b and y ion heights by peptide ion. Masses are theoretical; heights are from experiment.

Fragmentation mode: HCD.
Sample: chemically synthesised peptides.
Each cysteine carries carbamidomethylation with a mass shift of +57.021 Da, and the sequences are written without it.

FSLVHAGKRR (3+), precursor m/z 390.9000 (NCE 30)
(512.312 | 100) y9++
(468.796 | 51) y8++
(412.254 | 38) y7++
(362.720 | 28) y6++
(175.119 | 11) y1
(235.108 | 9) b2
(587.374 | 5) y5
(294.190 | 3) y5++
(516.336 | 3) y4
(724.432 | 2) y6

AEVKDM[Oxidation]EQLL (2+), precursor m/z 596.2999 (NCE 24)
(474.211 | 100) b8++
(947.414 | 71) b8
(530.753 | 51) b9++
(245.186 | 41) y2
(201.087 | 35) b2
(819.355 | 13) b7
(991.513 | 13) y8
(1060.498 | 13) b9
(132.102 | 11) y1
(892.444 | 9) y7
(300.155 | 8) b3
(410.181 | 6) b7++
(690.313 | 5) b6
(373.245 | 3) y3
(428.250 | 2) b4
(496.260 | 2) y8++
(543.277 | 2) b5
(764.349 | 1) y6

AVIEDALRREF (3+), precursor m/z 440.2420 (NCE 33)
(574.807 | 100) y9++
(518.265 | 28) y8++
(396.230 | 27) y6++
(453.743 | 14) y7++
(171.113 | 12) b2
(624.341 | 8) y10++
(451.230 | 2) y3
(166.086 | 1) y1

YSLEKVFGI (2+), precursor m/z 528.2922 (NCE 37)
(251.103 | 100) b2
(692.398 | 70) y6
(563.355 | 69) y5
(189.123 | 64) y2
(132.102 | 59) y1
(892.514 | 40) y8
(336.192 | 36) y3
(805.482 | 32) y7
(720.393 | 23) b6
(493.229 | 15) b4
(435.260 | 11) y4
(924.483 | 8) b8
(867.461 | 7) b7
(621.324 | 5) b5
(364.187 | 4) b3